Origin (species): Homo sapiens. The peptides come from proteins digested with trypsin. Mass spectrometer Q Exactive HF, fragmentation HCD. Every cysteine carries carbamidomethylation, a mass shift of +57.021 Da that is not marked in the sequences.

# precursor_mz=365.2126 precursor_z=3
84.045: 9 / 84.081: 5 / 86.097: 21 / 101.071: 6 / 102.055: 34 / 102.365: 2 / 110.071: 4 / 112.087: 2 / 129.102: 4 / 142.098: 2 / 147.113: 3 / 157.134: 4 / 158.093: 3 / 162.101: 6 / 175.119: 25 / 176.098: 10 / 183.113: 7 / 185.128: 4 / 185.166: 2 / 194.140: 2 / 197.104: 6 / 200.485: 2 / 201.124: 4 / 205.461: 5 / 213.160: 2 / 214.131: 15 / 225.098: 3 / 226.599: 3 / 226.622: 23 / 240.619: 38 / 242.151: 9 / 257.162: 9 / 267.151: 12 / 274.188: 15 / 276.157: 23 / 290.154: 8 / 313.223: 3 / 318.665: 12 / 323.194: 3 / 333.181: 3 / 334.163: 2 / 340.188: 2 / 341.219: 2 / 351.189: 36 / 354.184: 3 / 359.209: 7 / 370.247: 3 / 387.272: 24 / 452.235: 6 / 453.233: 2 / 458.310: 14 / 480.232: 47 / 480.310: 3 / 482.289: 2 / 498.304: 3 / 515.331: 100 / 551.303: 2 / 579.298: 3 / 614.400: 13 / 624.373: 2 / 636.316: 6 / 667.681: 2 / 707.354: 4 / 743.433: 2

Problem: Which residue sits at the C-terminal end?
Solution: Arginine (R).

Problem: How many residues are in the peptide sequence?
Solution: 10 residues.

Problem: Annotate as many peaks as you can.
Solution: 84.045 is imm. E-H2O, 86.097 is imm. L/I, 102.055 is imm. E, 110.071 is imm. H, 112.087 is imm. R-NH3, 157.134 is int(AL-CO), 158.093 is y1-NH3+, 175.119 is y1+, 176.098 is b3++, 185.128 is int(AL), 185.166 is int(LV-CO), 194.140 is y3++, 197.104 is b2-NH3+, 213.160 is int(LV), 214.131 is b2+, 240.619 is b4++, 242.151 is int(GAL), 257.162 is y2-NH3+, 274.188 is y2+, 290.154 is b5++, 318.665 is b6++, 323.194 is a3+, 333.181 is b3-H2O+, 334.163 is b3-NH3+, 341.219 is int(VGAL), 351.189 is b3+, 354.184 is b7++, 359.209 is p-H2O+++, 370.247 is y3-NH3+, 387.272 is y3+, 452.235 is a4+, 458.310 is y4+, 480.232 is b4+, 498.304 is y5-NH3+, 515.331 is y5+, 551.303 is a5+, 579.298 is b5+, 614.400 is y6+, 707.354 is b7+

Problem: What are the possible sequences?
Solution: GRHEVGALVR (99%)

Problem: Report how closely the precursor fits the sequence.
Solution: +0.7 ppm, based on a calculated m/z of 365.2124.

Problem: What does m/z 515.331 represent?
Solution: Peak m/z 515.331 -> y5+: the last 5 residues (GALVR), charge 1+.